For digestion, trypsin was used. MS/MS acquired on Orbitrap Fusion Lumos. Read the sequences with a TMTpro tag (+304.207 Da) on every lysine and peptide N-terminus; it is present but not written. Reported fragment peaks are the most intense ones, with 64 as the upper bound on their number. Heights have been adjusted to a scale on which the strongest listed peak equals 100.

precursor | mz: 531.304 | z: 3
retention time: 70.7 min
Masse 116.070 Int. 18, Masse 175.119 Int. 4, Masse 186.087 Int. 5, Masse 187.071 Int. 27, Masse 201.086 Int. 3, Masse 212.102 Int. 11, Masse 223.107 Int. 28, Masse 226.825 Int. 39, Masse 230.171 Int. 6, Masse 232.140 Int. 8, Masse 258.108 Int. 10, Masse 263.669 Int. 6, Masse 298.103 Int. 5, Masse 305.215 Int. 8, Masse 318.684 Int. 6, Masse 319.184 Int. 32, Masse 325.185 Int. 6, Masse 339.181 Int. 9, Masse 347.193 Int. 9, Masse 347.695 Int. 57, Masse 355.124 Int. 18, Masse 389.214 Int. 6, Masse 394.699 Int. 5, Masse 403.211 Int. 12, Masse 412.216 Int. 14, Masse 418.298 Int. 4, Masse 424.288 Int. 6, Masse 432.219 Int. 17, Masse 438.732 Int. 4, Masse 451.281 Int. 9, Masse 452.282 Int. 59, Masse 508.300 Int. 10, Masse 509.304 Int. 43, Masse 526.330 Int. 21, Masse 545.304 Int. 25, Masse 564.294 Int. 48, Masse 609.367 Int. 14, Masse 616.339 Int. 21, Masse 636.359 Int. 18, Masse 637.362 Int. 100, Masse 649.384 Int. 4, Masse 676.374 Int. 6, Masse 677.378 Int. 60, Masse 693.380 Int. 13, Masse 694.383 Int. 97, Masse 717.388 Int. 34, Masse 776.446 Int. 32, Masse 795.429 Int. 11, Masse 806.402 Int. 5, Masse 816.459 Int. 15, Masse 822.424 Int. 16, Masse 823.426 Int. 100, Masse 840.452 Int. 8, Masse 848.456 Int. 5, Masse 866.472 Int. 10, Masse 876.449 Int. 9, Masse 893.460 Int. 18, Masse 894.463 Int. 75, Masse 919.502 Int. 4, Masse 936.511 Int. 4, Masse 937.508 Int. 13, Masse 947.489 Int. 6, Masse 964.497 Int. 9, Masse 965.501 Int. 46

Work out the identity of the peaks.
175.119,y1
232.140,y2
305.215,whole tag
432.219,y4
545.304,y5
564.294,b3
616.339,y6
649.384,a4
677.378,b4
717.388,y7
776.446,b5
816.459,y8

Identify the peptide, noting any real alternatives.
GSDLVVTAIAEGR 0.99

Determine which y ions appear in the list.
y1, y2, y4, y5, y6, y7 and y8.

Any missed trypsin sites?
None present.